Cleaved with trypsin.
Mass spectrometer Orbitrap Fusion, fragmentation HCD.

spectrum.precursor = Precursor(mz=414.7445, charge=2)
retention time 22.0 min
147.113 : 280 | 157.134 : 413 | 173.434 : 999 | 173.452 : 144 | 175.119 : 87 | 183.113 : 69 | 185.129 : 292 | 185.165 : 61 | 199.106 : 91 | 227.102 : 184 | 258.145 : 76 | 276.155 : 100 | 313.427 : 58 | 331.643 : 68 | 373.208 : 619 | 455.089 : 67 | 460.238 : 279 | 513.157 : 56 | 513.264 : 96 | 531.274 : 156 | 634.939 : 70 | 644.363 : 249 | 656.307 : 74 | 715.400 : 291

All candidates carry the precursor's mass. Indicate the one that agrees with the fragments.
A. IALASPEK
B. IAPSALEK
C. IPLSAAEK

A (IALASPEK). Matched b and y fragment ions: 8 for A, 5 for B and 3 for C.

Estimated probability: 0.99
Ions assigned:
y(3) 373.21
a(2) 157.13
b(2) 185.13
y(7) 715.40
y(1) 147.11
y(4) 460.24
y(6) 644.36
internal-PE 227.10
y(5) 531.27
y(2) 276.16
y(5)-H2O 513.26
internal-PE-CO 199.11
y(2)-H2O 258.15